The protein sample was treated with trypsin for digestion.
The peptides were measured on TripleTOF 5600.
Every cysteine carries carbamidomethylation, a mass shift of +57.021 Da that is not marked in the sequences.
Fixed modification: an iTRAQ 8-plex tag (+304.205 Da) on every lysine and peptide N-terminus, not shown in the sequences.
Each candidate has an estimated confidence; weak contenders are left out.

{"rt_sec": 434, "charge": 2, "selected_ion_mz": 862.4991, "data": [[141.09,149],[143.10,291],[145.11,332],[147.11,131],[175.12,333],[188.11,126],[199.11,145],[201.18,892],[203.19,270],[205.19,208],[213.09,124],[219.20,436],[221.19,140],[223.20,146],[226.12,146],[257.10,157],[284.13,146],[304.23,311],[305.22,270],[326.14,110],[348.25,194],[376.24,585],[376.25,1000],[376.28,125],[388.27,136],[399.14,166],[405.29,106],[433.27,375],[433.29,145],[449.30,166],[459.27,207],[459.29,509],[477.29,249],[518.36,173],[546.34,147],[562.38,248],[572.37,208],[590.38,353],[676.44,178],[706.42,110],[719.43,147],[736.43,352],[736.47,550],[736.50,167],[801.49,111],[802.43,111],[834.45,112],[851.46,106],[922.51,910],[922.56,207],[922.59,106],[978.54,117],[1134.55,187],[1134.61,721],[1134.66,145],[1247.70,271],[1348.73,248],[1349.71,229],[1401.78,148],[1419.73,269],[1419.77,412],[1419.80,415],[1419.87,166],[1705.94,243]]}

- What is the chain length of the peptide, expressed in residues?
  It contains 10 residues.

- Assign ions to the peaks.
  376.25 b1; 922.51 y5; 1134.61 y7; 736.47 y3; 459.29 b2-H2O; 590.38 b3; 175.12 y1; 1247.70 y8; 477.29 b2; 562.38 a3; 1348.73 y9; 572.37 b3-H2O; 348.25 a1; 449.30 a2; 719.43 y3-NH3; 834.45 y4-NH3

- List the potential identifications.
  ATLPDADKER
Confidence: 99%

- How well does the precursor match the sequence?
  The theoretical m/z is 862.4936, which gives an error of +6.4 ppm.

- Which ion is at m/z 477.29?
  Assignment for m/z 477.29: b2, i.e. the first 2 residues (AT), charge 1+.

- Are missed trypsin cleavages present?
  After K8; 1 in total.

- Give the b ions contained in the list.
  b1, b2 and b3.